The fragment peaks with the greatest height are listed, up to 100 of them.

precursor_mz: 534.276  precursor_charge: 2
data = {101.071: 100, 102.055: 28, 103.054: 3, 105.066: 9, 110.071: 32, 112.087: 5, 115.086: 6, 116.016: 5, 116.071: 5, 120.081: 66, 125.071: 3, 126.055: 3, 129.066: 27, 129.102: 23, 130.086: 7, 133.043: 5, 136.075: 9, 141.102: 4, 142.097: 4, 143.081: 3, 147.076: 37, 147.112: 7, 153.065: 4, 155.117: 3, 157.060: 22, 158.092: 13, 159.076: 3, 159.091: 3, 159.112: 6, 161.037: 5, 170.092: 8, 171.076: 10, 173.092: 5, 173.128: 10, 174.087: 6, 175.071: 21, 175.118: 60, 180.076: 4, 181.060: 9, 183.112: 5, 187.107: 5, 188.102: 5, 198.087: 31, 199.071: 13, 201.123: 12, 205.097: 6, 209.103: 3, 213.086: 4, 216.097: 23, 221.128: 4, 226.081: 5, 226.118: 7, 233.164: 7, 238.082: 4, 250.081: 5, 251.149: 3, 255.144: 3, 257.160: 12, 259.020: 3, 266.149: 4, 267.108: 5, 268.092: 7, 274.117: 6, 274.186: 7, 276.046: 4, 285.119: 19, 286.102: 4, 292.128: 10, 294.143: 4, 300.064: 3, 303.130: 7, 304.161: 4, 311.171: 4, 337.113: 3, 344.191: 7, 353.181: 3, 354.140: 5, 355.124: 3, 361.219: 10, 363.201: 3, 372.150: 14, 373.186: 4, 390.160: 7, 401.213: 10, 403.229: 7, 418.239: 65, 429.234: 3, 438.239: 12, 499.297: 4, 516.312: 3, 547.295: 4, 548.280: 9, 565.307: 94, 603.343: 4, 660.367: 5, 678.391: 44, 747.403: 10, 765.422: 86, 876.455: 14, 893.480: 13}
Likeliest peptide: SSQSLFGSVR, 99%
Modifications: none
Elemental formula: C45H74N14O16
Monoisotopic mass: 1066.5407 Da
Source protein: Immunoglobulin V-set domain-containing protein (ENSRNOG00000066577, A0A8I5ZNW0)
Residues: 45-54
Protein's organism: Rattus norvegicus
Precursor neutral mass: 1066.537 Da
Order not fixed by the main ion series: none
Matched peaks: y1 +R at 175.118 | y2 +V at 274.186 | y3 +S at 361.219 | y4 +G at 418.239 | y5 +F at 565.307 | y6 +L at 678.391 | y7 +S at 765.422 | y8 +Q at 893.480 | b2 +SS at 175.071 | b3 +Q at 303.130 | b4 +S at 390.160 | y1-17 at 158.092 | y2-17 at 257.160 | y3-17 at 344.191 | y4-17 at 401.213 | y5-18 at 547.295 | y5-17 at 548.280 | y8-17 at 876.455 | y8-18^2+ at 438.239 | b2-18 at 157.060 | b3-18 at 285.119 | b3-17 at 286.102 | b4-18 at 372.150 | a2 at 147.076 | int SV-28 at 159.112 | int SL-28 at 173.128 | int SL-18 at 183.112 | int SV at 187.107 | int SQ-28 at 188.102 | int SQ-18 at 198.087 | int SL at 201.123 | int FG at 205.097 | int SQ at 216.097 | int FGS-18 at 274.117 | int FGS at 292.128 | Q immonium at 101.071 | R-17 immonium at 112.087 | F immonium at 120.081

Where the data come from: Source organism: Rattus norvegicus. Experimental condition: method: nanoLC-MS/MS, data-dependent acquisition, label-free. Digestion protease: trypsin.